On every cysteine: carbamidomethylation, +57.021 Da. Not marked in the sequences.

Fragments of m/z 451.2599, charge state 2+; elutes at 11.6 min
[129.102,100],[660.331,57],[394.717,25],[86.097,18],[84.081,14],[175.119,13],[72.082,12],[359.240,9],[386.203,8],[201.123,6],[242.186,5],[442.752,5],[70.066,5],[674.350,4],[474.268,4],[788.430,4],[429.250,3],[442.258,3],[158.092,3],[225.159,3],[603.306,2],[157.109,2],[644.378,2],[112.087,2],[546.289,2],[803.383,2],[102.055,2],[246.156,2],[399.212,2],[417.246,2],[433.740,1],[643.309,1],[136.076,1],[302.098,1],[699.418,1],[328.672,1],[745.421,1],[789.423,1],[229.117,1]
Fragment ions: 175.119 [y1 +R] | 246.156 [y2 +A] | 359.240 [y3 +L] | 474.268 [y4 +D] | 603.306 [y5 +E] | 660.331 [y6 +G] | 788.430 [y7 +K] | 394.717 [y7++] | 242.186 [b2 +LK] | 157.109 [y1-H2O] | 158.092 [y1-NH3] | 643.309 [y6-NH3] | 386.203 [y7-NH3++] | 225.159 [b2-NH3] | 442.258 [p-H2O++] | 201.123 [DL-CO internal] | 229.117 [DL internal] | 302.098 [GED internal] | 84.081 [Imm-K-NH3] | 86.097 [Imm-L/I] | 102.055 [Imm-E] | 112.087 [Imm-R-NH3]
Best match: LKGEDLAR
ID confidence: confident
Other contenders: none found
Formula: C38H68N12O13 | Matched intensity: 56% | Bonds covered: 7 of 7 | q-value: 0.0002 | Source protein: 5'-nucleotidase family protein (MXAN_2470, Q1D9I3) | Taxon: Myxococcus xanthus | Precursor neutral mass: 900.505 Da | Order not shown by the fragments: none

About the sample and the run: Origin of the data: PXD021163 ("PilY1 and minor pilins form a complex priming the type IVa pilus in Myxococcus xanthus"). Organism of origin: Myxococcus xanthus DK 1622. Experimental condition: strain: DK1622 derivative. Digestion enzyme: trypsin. The instrument used was Q Exactive.